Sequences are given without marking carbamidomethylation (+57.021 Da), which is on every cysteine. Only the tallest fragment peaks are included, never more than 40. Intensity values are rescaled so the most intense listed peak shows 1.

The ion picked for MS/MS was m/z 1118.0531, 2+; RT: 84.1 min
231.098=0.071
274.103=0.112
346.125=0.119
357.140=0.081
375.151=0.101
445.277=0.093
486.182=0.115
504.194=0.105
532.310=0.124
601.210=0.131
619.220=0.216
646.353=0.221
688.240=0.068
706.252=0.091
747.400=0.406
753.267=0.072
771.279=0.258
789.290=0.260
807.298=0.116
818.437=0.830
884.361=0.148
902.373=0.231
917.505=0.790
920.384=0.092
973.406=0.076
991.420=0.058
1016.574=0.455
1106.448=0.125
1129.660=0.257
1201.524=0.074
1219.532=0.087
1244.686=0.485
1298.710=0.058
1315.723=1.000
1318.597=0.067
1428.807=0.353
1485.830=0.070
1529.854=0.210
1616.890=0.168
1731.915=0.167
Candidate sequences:
1. SGETEDSTIADLVVATNSGQIK [almost certain, 99%]
Modified residues: none
Molecular formula: C92H155N25O39
Calculated monoisotopic mass: 2234.0914 Da
Share of listed intensity explained: 93%
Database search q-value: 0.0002
Source protein: Enolase (eno, A0A3G8M187)
Protein positions: 367-388
Observed mass: 2234.092 Da
Assigned peaks: internal ET (231.098), b3 (274.103), internal TED (346.125), b4-H2O (357.140), b4 (375.151), y4 (445.277), b5-H2O (486.182), b5 (504.194), y5 (532.310), b6-H2O (601.210), b6 (619.220), y6 (646.353), b7-H2O (688.240), b7 (706.252), y7 (747.400), b8-H2O (789.290), b8 (807.298), y8 (818.437), b9-H2O (902.373), y9 (917.505), b9 (920.384), b10-H2O (973.406), b10 (991.420), y10 (1016.574), b11 (1106.448), y11 (1129.660), b12-H2O (1201.524), b12 (1219.532), y12 (1244.686), y13 (1315.723), b13 (1318.597), y14 (1428.807), y15 (1529.854), y16 (1616.890), y17 (1731.915)

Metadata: Material from Methylocystis hydrogenophila was analysed. Conditions of this sample: strain: SC2; material: cells. Digest: trypsin. Analysis was carried out on Q Exactive.